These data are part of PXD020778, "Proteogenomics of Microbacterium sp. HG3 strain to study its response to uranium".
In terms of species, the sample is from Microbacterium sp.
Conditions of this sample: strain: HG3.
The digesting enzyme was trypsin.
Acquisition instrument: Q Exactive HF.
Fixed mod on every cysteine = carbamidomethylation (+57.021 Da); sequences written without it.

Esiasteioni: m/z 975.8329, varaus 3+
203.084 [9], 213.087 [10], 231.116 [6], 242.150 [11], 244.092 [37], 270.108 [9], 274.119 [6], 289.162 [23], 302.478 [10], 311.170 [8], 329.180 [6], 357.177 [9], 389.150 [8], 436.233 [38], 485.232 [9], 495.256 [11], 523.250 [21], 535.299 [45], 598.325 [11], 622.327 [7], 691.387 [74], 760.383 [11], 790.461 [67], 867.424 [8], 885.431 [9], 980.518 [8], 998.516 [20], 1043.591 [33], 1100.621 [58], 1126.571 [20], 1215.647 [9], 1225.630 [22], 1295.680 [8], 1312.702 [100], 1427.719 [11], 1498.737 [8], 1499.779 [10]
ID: GGEIQLTDALQVMAADPDGPGVVGVVFGGR
Estimated probability: 99%
Molecular formula: C127H205N35O42S
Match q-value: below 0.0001
Precursor neutral mass: 2924.477 Da
Peak assignments: 289.16 [y3], 436.23 [y4], 535.30 [y5], 691.39 [y7], 790.46 [y8], 1043.59 [y11], 1100.62 [y12], 1215.65 [y13], 1312.70 [y14], 244.09 [b3], 357.18 [b4], 485.23 [b5], 598.33 [b6], 885.43 [b9], 998.52 [b10], 1126.57 [b11], 1225.63 [b12], 1427.72 [b14], 1295.68 [y14-NH3], 867.42 [b9-H2O], 329.18 [a4], 203.08 [int MA], 213.09 [int DP], 231.12 [int VM], 242.15 [int IQ], 270.11 [int PDG], 311.17 [int GPGV], 389.15 [int MAAD], 523.25 [int PDGPGV]